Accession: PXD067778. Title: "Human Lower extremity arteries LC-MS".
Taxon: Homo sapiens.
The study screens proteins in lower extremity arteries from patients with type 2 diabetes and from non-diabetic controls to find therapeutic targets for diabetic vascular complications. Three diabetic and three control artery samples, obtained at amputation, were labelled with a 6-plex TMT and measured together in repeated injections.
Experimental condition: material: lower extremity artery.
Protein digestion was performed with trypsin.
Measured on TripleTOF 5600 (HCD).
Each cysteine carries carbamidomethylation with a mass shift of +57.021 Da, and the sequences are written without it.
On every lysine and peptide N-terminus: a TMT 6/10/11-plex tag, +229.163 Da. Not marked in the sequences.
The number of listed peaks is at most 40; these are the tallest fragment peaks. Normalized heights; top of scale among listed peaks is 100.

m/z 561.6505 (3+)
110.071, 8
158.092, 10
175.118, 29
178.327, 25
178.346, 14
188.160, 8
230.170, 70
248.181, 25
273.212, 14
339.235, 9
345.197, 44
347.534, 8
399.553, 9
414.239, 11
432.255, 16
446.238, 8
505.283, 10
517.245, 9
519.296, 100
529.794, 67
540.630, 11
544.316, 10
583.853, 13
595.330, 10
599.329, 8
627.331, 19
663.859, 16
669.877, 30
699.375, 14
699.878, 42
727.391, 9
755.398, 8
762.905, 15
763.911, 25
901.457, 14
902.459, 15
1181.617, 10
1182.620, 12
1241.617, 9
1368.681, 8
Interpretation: N[+0.9840]GDKGHAGLAGAR [60%]; something unlisted [40%]
What each peak is:
110.071, 8 imm. H
158.092, 10 y1-17
175.118, 29 y1
178.327, 25 none
178.346, 14 none
188.160, 8 none
230.170, 70 intact tag
248.181, 25 none
273.212, 14 none
339.235, 9 none
345.197, 44 b1
347.534, 8 none
399.553, 9 none
414.239, 11 none
432.255, 16 none
446.238, 8 none
505.283, 10 none
517.245, 9 b3
519.296, 100 none
529.794, 67 none
540.630, 11 none
544.316, 10 y6
583.853, 13 y10^2+
595.330, 10 none
599.329, 8 none
627.331, 19 none
663.859, 16 none
669.877, 30 y12^2+
699.375, 14 none
699.878, 42 none
727.391, 9 none
755.398, 8 none
762.905, 15 none
763.911, 25 none
901.457, 14 none
902.459, 15 none
1181.617, 10 none
1182.620, 12 none
1241.617, 9 none
1368.681, 8 none